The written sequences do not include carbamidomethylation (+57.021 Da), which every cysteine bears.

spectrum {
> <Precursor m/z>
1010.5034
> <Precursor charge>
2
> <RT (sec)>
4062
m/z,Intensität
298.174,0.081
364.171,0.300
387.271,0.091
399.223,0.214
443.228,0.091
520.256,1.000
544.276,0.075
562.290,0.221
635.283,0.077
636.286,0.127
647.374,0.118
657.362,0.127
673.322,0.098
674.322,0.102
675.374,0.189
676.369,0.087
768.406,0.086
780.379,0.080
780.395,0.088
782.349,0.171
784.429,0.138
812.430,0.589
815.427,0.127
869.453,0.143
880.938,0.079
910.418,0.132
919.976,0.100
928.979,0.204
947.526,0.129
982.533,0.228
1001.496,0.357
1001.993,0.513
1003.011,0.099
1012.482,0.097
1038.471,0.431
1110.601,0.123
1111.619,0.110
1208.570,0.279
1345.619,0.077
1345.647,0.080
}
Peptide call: YPSLTLHGIQGAFDGVGCK (confidence 0.99)
Elemental formula: C90H138N24O27S
Calculated monoisotopic mass: 2018.9884 Da
Precursor error: +1.9 ppm
Explained intensity: 81%
Bonds covered: 12 of 18
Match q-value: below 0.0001
Neutral mass: 2018.992 Da
Residues whose order the peaks leave open: P2-L4, G11-A12, G15-V16, G17-K19
Interpreted peaks:
y3 +GCK 364.171
y5 +GV 520.256
y6 +D 635.283
y7 +F 782.349
y9 +GA 910.418
y10 +Q 1038.471
y12 +GI 1208.570
y13 +H 1345.619
y13(2+) 673.322
y15(2+) +TL 780.379
y18(2+) +PSL 928.979
b5 562.290
b6 +L 675.374
b7 +H 812.430
b8 +G 869.453
b9 +I 982.533
b10 +Q 1110.601
y18-18(2+) 919.976
b4-18 443.228
b5-18 544.276
b6-18 657.362
a6 647.374
p-18(2+) 1001.496
p-17(2+) 1001.993
internal PSL 298.174
internal PSLT 399.223

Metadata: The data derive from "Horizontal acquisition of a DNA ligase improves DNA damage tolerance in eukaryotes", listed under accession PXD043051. The sample material stems from Adineta vaga. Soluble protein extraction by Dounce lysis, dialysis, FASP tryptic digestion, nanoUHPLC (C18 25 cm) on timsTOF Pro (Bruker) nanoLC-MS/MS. Conditions of this sample: material: whole animal soluble protein extract. The peptides result from digestion with trypsin. Spectra from timsTOF Pro.